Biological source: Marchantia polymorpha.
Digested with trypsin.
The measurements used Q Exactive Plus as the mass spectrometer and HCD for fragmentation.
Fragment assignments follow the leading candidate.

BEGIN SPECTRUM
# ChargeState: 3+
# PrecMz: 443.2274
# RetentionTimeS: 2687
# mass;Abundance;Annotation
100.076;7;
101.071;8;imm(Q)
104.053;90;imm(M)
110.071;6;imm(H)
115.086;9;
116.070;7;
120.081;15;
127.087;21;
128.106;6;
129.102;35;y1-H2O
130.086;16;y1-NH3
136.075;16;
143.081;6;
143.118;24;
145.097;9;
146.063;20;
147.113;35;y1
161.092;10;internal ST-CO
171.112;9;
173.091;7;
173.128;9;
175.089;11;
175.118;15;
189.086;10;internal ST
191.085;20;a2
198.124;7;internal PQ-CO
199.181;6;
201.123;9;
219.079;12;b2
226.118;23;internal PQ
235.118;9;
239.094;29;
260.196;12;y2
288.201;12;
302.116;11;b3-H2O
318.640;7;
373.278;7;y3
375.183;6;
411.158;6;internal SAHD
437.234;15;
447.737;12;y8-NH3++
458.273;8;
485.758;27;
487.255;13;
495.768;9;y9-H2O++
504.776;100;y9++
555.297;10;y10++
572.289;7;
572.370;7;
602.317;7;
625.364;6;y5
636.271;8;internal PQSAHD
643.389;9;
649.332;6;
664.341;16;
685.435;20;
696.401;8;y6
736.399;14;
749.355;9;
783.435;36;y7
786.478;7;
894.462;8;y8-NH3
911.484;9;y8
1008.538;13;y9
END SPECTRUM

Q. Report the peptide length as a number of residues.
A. 12 residues long.

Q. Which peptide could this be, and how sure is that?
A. MSTPQSAHDILK (almost certain)

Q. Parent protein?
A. EF-hand domain-containing protein (AXG93_1847s1380, A0A176VIC0), residues 457 to 468.

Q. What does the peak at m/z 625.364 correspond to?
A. The peak at m/z 625.364 is y5: the last 5 residues (HDILK), charge 1+.

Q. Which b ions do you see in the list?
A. b2.